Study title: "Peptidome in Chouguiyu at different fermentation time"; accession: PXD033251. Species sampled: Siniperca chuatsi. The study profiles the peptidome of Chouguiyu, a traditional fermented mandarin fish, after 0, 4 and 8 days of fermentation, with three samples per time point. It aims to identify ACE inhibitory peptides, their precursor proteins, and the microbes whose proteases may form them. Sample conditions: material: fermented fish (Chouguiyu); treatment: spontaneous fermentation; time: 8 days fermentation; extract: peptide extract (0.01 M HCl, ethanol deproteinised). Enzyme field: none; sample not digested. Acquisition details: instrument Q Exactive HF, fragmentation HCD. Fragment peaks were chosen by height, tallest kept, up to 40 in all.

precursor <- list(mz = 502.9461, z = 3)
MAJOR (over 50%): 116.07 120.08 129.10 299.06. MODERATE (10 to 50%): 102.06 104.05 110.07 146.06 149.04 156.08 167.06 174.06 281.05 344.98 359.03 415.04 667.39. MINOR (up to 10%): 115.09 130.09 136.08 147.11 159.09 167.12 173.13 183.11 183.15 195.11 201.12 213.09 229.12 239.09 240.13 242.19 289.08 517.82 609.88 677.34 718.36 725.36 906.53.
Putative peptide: [Acetyl]-MDAIKKKMQMLK - 90%
Elemental formula: C65H119N17O17S3
Backbone bonds with an ion: 5 of 11
Source protein: Tropomyosin alpha-1 chain (G1FCF2)
Residues: 1-12
Measured neutral mass: 1505.816 Da
Stretches of unproven order: A3-I4, K6-L11
Peak assignments: 104.05 = immonium M, 129.10 = y1-H2O, 130.09 = y1-NH3, 146.06 = a1, 147.11 = y1, 174.06 = b1, 242.19 = y2-H2O, 289.08 = b2, 517.82 = y8++, 609.88 = y10++, 667.39 = y11++, 906.53 = y7